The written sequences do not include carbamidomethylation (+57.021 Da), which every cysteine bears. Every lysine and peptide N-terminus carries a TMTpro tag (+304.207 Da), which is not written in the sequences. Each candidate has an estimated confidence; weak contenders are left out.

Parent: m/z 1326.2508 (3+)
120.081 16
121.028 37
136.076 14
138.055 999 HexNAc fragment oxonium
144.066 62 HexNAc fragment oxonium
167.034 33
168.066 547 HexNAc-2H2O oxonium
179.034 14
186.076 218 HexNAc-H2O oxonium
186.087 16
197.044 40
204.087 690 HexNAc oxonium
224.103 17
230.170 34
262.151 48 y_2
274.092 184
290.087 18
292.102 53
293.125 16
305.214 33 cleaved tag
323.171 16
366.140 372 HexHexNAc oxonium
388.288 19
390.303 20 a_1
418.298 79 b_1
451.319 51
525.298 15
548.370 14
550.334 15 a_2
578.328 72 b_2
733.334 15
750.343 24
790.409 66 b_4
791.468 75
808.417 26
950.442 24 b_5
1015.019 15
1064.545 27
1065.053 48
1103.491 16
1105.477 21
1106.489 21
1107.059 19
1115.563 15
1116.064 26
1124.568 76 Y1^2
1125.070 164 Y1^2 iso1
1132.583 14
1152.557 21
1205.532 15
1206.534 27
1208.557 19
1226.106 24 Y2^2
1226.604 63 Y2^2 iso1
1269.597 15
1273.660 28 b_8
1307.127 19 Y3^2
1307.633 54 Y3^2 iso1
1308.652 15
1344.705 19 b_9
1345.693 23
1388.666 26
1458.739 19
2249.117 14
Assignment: LCPDCPLLAPLNDSR, glycosylated (about 1931 Da of glycan, composition uncertain), taking the precursor as the M+1 isotope peak
Conf.: 90%
Other possibilities: n/a
Neutral mass: 3975.731 Da

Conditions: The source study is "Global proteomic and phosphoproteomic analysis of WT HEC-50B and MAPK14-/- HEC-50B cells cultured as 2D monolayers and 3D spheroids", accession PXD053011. The sample is from Homo sapiens. Sample details: strain: HEC-50B; material: cells; time: 12 days culture; extract: phosphopeptides (Fe-NTA enrichment); mixed conditions: wild type and MAPK14 knockout, 2D monolayer and 3D spheroid; fraction: 3. Digest: trypsin. MS/MS on Orbitrap Exploris 480, fragmentation by HCD.